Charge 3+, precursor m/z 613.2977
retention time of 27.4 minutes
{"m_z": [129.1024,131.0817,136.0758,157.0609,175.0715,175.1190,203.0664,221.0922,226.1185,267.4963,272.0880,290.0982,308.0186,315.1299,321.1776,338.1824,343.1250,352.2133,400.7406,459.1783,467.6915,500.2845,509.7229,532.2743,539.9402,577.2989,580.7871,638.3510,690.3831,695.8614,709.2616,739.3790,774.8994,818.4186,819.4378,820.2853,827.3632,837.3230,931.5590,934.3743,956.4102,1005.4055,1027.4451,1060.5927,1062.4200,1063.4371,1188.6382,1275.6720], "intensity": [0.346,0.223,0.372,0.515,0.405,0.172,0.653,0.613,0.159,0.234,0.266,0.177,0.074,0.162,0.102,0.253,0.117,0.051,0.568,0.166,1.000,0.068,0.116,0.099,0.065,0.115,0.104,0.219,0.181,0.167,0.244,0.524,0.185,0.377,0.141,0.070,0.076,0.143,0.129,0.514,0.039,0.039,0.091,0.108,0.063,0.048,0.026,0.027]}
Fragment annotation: {"321.1776": "y3", "577.2989": "y5", "690.3831": "y6", "931.5590": "y8", "1060.5927": "y9", "638.3510": "y11^2+", "695.8614": "y12^2+", "739.3790": "y13^2+", "774.8994": "y14^2+", "818.4186": "y15^2+", "203.0664": "b2", "290.0982": "b3", "129.1024": "y1-18", "400.7406": "y7-18^2+", "272.0880": "b3-18", "343.1250": "b4-18", "175.0715": "a2"}
Candidates, best first:
- SDSASDSQEIKIQQSSK [very strong, 99%]
Modifications: none; Monoisotopic mass: 1836.8701 Da; Cleavages seen: 10 of 16; Taxon: Mus musculus; Neutral mass: 1836.871 Da; Order not shown by the fragments: S1-D2, S7-Q8, I10-K11, S15-K17

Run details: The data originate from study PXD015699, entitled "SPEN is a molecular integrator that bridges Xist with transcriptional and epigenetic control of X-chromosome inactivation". The sample is from Mus musculus. Sample details: material: nuclear extract; extract: GFP-trap immunoprecipitate. For digestion, trypsin was used. Fragmentation by HCD; spectra measured on Q Exactive HF-X.